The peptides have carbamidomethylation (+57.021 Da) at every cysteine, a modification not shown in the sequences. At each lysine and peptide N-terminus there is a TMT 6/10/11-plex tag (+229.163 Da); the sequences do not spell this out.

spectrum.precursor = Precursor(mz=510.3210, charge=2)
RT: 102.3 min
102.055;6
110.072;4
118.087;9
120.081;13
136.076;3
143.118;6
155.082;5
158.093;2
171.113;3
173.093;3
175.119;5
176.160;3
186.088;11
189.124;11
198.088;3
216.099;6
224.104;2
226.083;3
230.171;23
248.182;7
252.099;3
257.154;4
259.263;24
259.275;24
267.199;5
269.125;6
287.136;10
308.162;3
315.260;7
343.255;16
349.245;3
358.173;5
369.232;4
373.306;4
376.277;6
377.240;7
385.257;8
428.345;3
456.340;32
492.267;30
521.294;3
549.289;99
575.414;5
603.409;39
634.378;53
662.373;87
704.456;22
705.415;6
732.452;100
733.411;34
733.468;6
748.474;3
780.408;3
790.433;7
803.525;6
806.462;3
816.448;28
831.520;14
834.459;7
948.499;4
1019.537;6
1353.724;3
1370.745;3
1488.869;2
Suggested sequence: LLFEVAV (0.99)
PTMs: only the fixed ones
Matched intensity: 35%
Backbone bonds with an ion: 6 of 6
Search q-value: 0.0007
Measured neutral mass: 1018.627 Da
Annotation: 102.055 [imm(E)], 118.087 [y1], 120.081 [imm(F)], 171.113 [y2-H2O], 189.124 [y2], 230.171 [intact tag], 315.260 [a1], 343.255 [b1], 428.345 [a2], 456.340 [b2], 575.414 [a3], 603.409 [b3], 704.456 [a4], 732.452 [b4], 803.525 [a5], 831.520 [b5]

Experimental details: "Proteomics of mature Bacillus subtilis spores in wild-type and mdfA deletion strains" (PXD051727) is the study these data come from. Source organism: Bacillus subtilis PY79. Conditions of this sample: strain: PY79; material: mature spores; extract: high pH reversed-phase peptide fraction; fraction: 5. Peptides were generated by digestion with trypsin. Analysis was carried out on Orbitrap Fusion.